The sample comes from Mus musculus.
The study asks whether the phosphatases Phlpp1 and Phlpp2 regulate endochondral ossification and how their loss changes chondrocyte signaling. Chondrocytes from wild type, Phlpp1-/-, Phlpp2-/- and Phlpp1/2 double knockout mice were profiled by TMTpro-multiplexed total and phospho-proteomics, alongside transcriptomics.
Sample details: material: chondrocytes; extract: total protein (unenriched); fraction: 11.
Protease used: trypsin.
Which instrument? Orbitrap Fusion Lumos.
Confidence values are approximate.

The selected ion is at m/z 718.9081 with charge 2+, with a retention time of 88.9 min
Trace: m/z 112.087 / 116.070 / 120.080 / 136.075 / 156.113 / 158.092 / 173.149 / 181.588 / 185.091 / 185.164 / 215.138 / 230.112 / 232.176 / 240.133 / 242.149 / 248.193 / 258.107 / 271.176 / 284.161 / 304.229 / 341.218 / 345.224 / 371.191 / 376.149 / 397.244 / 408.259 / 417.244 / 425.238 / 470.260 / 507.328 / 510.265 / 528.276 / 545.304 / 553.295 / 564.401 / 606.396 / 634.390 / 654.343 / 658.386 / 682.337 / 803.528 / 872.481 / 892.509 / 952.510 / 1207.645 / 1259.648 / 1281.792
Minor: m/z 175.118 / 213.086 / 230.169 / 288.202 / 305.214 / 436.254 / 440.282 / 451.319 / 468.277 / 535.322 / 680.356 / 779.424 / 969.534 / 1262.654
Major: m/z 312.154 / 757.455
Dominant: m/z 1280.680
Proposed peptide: (+304.21)-YPDVIQELR
ID confidence: 0.99
Modifications: a TMTpro tag on the N-terminus
Explained intensity: 49%
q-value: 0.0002
Species: Mus musculus
Observed mass: 1435.802 Da
Stretches of unproven order: none
Peak labels: 112.087 is imm. R-NH3, 136.075 is imm. Y, 158.092 is y1-NH3, 175.118 is y1, 271.176 is y2-NH3, 288.202 is y2, 305.214 is intact tag, 312.154 is int. PDV, 341.218 is int. VIQ, 371.191 is int. IQE, 417.244 is y3, 425.238 is int. PDVI, 440.282 is a1, 468.277 is b1, 470.260 is int. VIQE, 528.276 is y4-NH3, 545.304 is y4, 553.295 is int. PDVIQ, 658.386 is y5, 680.356 is b3, 682.337 is int. PDVIQE, 757.455 is y6, 779.424 is b4, 872.481 is y7, 892.509 is b5, 952.510 is y8-NH3, 969.534 is y8